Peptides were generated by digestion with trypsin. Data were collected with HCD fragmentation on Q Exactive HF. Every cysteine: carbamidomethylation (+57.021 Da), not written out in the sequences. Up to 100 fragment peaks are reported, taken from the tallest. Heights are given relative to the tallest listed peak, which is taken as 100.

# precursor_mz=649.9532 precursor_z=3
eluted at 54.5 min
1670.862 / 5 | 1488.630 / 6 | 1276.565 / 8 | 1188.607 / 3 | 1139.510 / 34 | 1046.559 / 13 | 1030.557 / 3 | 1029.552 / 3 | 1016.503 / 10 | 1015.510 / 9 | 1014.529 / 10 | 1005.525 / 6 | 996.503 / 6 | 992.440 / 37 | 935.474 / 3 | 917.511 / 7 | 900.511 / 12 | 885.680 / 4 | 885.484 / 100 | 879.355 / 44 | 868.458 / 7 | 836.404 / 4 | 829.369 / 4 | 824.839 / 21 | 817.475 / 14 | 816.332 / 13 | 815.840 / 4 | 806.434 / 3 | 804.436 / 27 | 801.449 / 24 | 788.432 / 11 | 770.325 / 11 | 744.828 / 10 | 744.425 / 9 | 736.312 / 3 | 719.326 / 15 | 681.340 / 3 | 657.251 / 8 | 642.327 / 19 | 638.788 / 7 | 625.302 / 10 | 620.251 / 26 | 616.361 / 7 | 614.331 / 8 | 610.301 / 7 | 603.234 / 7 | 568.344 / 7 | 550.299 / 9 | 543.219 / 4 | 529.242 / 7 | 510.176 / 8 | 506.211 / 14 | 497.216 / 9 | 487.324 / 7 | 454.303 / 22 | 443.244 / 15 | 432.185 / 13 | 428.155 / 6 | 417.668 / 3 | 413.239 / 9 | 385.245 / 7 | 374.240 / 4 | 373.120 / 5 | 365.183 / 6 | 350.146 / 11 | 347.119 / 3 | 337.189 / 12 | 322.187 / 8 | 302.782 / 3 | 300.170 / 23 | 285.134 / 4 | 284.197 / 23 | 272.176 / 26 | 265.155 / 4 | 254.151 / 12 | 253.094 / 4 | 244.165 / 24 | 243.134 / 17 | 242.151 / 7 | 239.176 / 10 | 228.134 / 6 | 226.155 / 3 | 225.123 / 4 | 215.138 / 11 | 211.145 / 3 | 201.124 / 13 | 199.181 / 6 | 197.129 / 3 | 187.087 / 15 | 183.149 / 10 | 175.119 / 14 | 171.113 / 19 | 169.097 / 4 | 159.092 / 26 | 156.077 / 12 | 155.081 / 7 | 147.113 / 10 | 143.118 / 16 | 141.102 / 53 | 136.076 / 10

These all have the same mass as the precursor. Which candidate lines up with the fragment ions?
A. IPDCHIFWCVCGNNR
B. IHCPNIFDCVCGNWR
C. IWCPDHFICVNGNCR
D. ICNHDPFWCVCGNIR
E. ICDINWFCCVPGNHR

Candidate C, IWCPDHFICVNGNCR. Compare the matched b and y ions: 7 for A, 1 for B, 12 for C, 1 for D and 1 for E.

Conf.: 99%
Ions assigned: 175.119 is y(1) | 506.211 is y(4) | 620.251 is y(5) | 719.326 is y(6) | 879.355 is y(7) | 992.440 is y(8) | 1139.510 is y(9) | 1276.565 is y(10) | 638.788 is y(10)^2 | 744.828 is y(12)^2 | 824.839 is y(13)^2 | 300.170 is b(2) | 603.234 is y(5)-17 | 736.312 is y(12)-17^2 | 815.840 is y(13)-18^2 | 816.332 is y(13)-17^2 | 272.176 is a(2) | 350.146 is internal PDH | 373.120 is internal CPD | 497.216 is internal PDHF | 510.176 is internal CPDH | 610.301 is internal PDHFI | 770.325 is internal PDHFIC | 159.092 is imm(W)